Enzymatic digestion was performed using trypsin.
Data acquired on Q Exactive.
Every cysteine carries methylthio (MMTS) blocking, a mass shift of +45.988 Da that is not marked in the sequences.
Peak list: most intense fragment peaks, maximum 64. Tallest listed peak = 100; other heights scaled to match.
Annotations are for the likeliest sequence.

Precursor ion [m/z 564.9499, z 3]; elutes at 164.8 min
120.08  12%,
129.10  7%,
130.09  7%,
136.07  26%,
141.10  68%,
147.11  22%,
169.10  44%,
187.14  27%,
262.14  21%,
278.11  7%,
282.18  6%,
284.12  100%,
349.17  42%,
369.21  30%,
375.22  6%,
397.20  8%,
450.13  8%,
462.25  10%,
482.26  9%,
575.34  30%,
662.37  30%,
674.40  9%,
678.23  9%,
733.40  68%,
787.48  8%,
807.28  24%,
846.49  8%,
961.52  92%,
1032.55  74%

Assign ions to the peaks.
129.10 y1-H2O; 130.09 y1-NH3; 136.07 Imm-Y; 147.11 y1; 262.14 y2; 375.22 y3; 450.13 b3; 575.34 y5; 674.40 y6; 678.23 b5; 787.48 y7; 807.28 b6

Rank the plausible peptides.
HCYIDEVLVSILDK - 0.99

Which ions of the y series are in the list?
y1, y2, y3, y5, y6 and y7.

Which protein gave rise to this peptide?
Bud site selection protein 3 (BUD3, P25558), residues 556 to 569.

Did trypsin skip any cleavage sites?
No, none.

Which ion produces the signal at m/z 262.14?
The signal at m/z 262.14 corresponds to y2, namely the last 2 residues (DK), charge 1+.